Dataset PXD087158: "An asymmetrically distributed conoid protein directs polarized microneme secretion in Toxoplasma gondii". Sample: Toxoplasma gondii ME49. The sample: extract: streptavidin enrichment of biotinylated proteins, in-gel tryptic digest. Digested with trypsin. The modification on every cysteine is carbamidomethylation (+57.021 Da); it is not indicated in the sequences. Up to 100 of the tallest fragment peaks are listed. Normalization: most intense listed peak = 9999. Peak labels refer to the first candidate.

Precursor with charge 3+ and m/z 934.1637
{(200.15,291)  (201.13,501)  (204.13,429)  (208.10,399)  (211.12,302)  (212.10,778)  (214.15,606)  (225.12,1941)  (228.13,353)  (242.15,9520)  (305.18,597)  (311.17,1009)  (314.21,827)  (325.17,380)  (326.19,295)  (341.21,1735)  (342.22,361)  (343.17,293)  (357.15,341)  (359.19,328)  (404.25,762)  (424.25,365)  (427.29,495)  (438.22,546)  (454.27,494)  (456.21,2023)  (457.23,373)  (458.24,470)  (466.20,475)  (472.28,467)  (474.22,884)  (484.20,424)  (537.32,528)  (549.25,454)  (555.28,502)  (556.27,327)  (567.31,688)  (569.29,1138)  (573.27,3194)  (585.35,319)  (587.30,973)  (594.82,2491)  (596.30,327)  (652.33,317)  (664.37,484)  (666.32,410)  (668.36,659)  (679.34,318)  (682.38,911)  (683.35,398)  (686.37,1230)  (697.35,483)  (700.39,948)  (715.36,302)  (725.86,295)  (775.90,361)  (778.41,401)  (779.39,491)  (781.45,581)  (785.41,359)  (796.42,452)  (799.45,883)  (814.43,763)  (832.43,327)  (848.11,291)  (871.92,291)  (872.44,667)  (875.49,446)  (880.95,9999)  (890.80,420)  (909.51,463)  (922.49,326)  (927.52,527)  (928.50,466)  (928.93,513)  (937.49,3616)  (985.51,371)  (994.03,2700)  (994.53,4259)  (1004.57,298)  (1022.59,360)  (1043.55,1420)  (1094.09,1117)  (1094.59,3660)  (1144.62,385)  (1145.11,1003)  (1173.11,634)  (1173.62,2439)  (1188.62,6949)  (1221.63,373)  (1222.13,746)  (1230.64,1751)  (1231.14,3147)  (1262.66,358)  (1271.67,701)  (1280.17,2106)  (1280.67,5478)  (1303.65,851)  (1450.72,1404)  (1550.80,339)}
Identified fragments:
204.13	y(2)
212.10	internal-PN
214.15	a(2)
225.12	b(2)-NH3
228.13	internal-QV
242.15	b(2)
305.18	y(3)
311.17	internal-PNV
314.21	internal-TVL
359.19	internal-GTTV
404.25	y(4)
424.25	internal-LPNV
427.29	internal-TVLL
458.24	internal-PNVF
573.27	internal-PNVFD
594.82	y(11)++
596.30	b(6)-H2O
652.33	y(12)++
697.35	b(7)-H2O
715.36	b(7)
725.86	y(13)++
796.42	b(8)-H2O
814.43	b(8)
872.44	y(16)-NH3++
875.49	y(8)
880.95	y(16)++
909.51	b(9)-H2O
927.52	b(9)
937.49	y(17)++
985.51	y(18)-NH3++
994.03	y(18)++
994.53	y(18)++ isotope
1022.59	b(10)-H2O
1043.55	y(19)++
1094.09	y(20)++
1144.62	y(21)++
1145.11	y(21)++ isotope
1173.11	y(22)++
1188.62	y(11)
1221.63	y(23)-H2O++
1222.13	y(23)-NH3++
1230.64	y(23)++
1231.14	y(23)++ isotope
1280.17	y(24)++
1280.67	y(24)++ isotope
1303.65	y(12)
1450.72	y(13)
Likeliest peptide: LQVDGTTVLLPNVFDPSELRSDVTGK - almost certain
Monoisotopic mass: 2799.4654 Da
Matched intensity: 69%
Bond coverage: 16 of 25
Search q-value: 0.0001
Protein match: Acetyl-CoA carboxylase ACC1 (ACC1, S8FE00)
Location: 957-982
Organism: Toxoplasma gondii
Order not fixed by the main ion series: L1-Q2, P11-V13, P16-E18, L19-D22, G25-K26